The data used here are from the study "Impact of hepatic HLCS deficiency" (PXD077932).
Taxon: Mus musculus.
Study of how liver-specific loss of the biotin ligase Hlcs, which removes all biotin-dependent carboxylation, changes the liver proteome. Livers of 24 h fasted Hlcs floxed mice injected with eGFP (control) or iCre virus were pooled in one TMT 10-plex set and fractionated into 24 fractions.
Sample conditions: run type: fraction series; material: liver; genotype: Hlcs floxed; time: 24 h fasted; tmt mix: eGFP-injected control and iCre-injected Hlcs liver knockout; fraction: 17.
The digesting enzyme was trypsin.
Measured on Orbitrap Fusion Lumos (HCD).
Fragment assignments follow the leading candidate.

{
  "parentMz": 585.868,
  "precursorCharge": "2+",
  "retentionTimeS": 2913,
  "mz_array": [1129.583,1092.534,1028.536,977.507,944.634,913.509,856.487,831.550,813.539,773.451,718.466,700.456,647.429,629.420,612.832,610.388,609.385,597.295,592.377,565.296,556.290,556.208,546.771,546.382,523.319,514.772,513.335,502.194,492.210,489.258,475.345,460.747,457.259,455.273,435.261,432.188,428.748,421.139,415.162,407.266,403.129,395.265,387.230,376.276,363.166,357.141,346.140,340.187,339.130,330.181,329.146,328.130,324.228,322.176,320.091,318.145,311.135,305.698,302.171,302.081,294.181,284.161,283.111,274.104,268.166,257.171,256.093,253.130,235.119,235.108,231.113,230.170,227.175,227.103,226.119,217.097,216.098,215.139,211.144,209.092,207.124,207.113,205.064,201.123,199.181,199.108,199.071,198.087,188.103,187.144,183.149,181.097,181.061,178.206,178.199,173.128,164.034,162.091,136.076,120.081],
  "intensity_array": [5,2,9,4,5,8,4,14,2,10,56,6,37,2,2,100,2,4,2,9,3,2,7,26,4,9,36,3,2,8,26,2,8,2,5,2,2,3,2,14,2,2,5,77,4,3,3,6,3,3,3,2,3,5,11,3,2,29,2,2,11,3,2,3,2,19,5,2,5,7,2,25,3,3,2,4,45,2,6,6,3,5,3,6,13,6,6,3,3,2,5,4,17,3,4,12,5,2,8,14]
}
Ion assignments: 376.28 [y1]; 718.47 [y5]; 647.43 [y4]; 475.35 [y2]; 546.38 [y3]; 230.17 [intact tag]; 831.55 [y6]; 700.46 [y5-H2O]; 209.09 [b2-H2O]; 340.19 [b3]; 199.11 [a2]; 944.63 [y7]; 435.26 [b4-H2O]; 322.18 [b3-H2O]; 227.10 [b2]; 324.23 [internal PLI]; 395.27 [internal PLIA]; 629.42 [y4-H2O]; 813.54 [y6-H2O]
Candidate peptides:
1. EPLIATAVK[TMT6plex] - 99%
Formula: C51[13C]4H96N11[15N]O15
Share of listed intensity explained: 35%
Bonds covered: 7 of 8
From protein: Peroxisomal membrane protein PEX14 (Pex14, Q9R0A0)
Protein positions: 26-34
Measured neutral mass: 1169.721 Da
Residues the ladder does not order: E1-P2